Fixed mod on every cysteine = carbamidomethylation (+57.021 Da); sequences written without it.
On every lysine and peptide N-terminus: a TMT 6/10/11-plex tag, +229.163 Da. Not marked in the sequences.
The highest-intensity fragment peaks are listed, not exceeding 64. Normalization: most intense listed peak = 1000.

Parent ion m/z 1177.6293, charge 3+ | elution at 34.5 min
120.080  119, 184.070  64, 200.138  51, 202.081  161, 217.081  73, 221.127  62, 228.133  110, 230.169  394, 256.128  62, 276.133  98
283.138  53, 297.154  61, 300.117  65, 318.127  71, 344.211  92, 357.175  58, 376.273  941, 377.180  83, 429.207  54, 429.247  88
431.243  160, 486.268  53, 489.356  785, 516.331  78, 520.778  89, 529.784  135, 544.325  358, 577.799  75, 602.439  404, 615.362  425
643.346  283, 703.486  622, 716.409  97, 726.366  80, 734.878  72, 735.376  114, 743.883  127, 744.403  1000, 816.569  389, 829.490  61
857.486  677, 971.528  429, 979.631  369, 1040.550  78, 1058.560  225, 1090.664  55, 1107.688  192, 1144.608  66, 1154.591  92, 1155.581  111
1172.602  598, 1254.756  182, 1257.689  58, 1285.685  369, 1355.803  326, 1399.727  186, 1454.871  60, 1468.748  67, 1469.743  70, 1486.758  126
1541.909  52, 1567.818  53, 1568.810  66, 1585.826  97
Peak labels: 376.27 (y1); 489.36 (y2); 602.44 (y3); 703.49 (y4); 816.57 (y5); 979.63 (y6); 1107.69 (y7); 1254.76 (y8); 1355.80 (y9); 1454.87 (y10); 1541.91 (y11); 344.21 (b1); 431.24 (b2); 544.33 (b3); 615.36 (b4); 744.40 (b5); 857.49 (b6); 971.53 (b7); 1058.56 (b8); 1172.60 (b9); 1285.69 (b10); 1399.73 (b11); 1486.76 (b12); 1585.83 (b13); 1090.66 (y7-NH3); 1040.55 (b8-H2O); 1154.59 (b9-H2O); 1155.58 (b9-NH3); 1468.75 (b12-H2O); 1469.74 (b12-NH3); 1567.82 (b13-H2O); 1568.81 (b13-NH3); 516.33 (a3); 716.41 (a5); 829.49 (a6); 1144.61 (a9); 1257.69 (a10); 184.07 (int. NS-H2O); 200.14 (int. LN-CO); 202.08 (int. NS); 217.08 (int. SE); 228.13 (int. LN); 276.13 (int. FQ); 300.12 (int. SET-H2O); 318.13 (int. SET); 357.18 (int. ELN); 377.18 (int. TFQ); 429.21 (int. LNSN); 120.08 (immonium F); 230.17 (intact tag)
Likeliest peptide: NSIAELNSNINSVSETSSVTFQYLTLLK
Estimated probability: 99%
Mods: only the fixed ones | Molecular formula: C150[13C]8H258N36[15N]2O52 | Calculated mass: 3529.8921 Da | Mass error: -7.4 ppm | Share of listed intensity explained: 89% | Bond coverage: 24 of 27 | Order taken from the database: S14-S17

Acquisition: The protease used was trypsin. Frag. method: HCD.